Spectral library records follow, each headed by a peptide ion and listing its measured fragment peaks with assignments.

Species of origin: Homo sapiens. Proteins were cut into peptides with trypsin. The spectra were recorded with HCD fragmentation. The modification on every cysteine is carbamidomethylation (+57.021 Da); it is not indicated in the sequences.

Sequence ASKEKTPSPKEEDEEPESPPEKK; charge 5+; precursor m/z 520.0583
102.055	43	E immonium
110.071	52	?
129.102	100	y1-H2O
130.086	19	y1-NH3
147.076	8	?
147.112	31	y1
157.097	8	?
167.055	7	?
173.128	9	?
175.071	7	?
175.086	9	?
175.119	14	?
185.092	10	?
199.107	15	?
217.081	7	?
225.098	10	?
226.154	7	?
227.102	31	?
240.134	12	?
275.207	15	y2
290.676	8	y5-H2O^2+
299.061	18	?
299.681	30	y5^2+
314.134	9	internal PES
323.182	7	b6^2+
331.176	15	?
343.197	7	y6^2+
349.186	7	?
415.709	10	?
416.211	10	b4
452.249	7	internal PPEK
456.245	19	y8^2+
466.276	11	?
466.555	14	?
481.452	9	?
485.055	9	?
485.251	9	?
492.267	25	?
500.847	13	?
501.048	16	?
501.247	10	?
501.302	37	y4
509.491	12	?
514.242	24	?
516.480	7	?
516.516	11	?
516.683	9	?
516.884	12	?
517.085	7	?
544.307	7	b5
556.929	7	?
562.599	15	b15^3+
594.950	8	b16^3+
598.354	32	y5
605.775	17	?
618.303	7	?
626.616	10	?
645.356	7	b6
655.625	8	?
685.387	17	y6
711.335	13	?
778.873	13	b14^2+
843.394	20	b15^2+
911.480	7	y8
P(correct): 99%

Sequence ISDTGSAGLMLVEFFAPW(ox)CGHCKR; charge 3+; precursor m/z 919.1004
101.071	9	?
104.053	7	M immonium
120.081	48	F immonium
129.102	17	?
136.075	11	?
159.091	9	W immonium
173.128	57	a2
175.118	35	y1
183.112	7	b2-H2O
189.087	10	internal DT-CO
201.123	63	b2
203.066	10	internal SD
217.081	22	internal DT
228.097	7	?
228.134	7	?
245.131	7	internal LM
256.092	7	?
286.103	9	internal SDT-H2O
298.139	26	b3-H2O
304.113	16	internal SDT
316.150	21	b3
343.124	19	?
361.134	10	internal SDTG
417.144	9	?
417.197	18	b4
430.156	7	?
463.244	7	y3
483.183	9	?
501.191	8	?
519.204	7	?
558.743	35	y8^2+
594.260	10	y9^2+
614.277	7	b7-H2O
657.323	9	y5
671.300	8	b8-H2O
689.309	7	b8
805.852	10	y12^2+
806.354	11	y12^2+ 13C
817.354	9	y6
855.383	8	y13^2+
855.886	13	y13^2+ 13C
911.927	12	y14^2+
946.475	6	?
947.484	10	?
977.445	21	y15^2+
977.949	29	y15^2+ 13C
1034.487	12	?
1054.561	8	?
1062.499	39	y17^2+
1081.520	7	?
1089.562	9	?
1098.020	23	y18^2+
1116.479	100	y8
1141.535	14	y19^2+
1142.037	25	y19^2+ 13C
1170.044	33	y20^2+
1187.516	27	y9
1220.569	15	y21^2+
1278.086	19	y22^2+
1321.595	22	y23^2+
1334.584	15	y10
1481.658	12	y11
1610.698	12	y12
1710.764	8	?
P(correct): 90%
Lower-ranked matches: ISDTGSAGLMLVEFFAP(ox)WCGHCKR (confidence 10%)